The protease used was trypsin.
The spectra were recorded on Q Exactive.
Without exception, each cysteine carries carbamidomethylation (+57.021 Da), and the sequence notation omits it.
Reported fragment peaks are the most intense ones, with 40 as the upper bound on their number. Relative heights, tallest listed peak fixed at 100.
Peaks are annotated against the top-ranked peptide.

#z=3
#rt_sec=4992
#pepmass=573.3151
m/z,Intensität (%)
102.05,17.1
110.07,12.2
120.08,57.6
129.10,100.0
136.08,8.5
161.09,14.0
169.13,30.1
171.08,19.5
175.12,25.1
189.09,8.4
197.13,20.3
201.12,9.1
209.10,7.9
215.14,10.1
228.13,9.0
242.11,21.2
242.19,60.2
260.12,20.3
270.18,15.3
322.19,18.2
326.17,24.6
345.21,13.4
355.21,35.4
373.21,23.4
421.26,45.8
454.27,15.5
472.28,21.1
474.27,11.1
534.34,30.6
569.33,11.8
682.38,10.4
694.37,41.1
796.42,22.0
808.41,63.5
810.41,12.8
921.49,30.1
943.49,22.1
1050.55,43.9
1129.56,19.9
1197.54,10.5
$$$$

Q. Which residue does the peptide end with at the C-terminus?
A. R, that is, arginine.

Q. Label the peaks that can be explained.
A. 175.12 (y1 +R) | 322.19 (y2 +F) | 421.26 (y3 +V) | 534.34 (y4 +I) | 694.37 (y5 +C) | 808.41 (y6 +N) | 921.49 (y7 +L) | 1050.55 (y8 +E) | 189.09 (b2 +TS) | 260.12 (b3 +A) | 373.21 (b4 +I) | 472.28 (b5 +V) | 569.33 (b6 +P) | 171.08 (b2-H2O) | 242.11 (b3-H2O) | 454.27 (b5-H2O) | 161.09 (a2) | 345.21 (a4) | 169.13 (int VP-CO) | 197.13 (int VP) | 228.13 (int LN) | 326.17 (int PVE) | 102.05 (imm. E) | 120.08 (imm. F)

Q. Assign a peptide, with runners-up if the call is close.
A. TSAIVPVELNCIVFR [99%]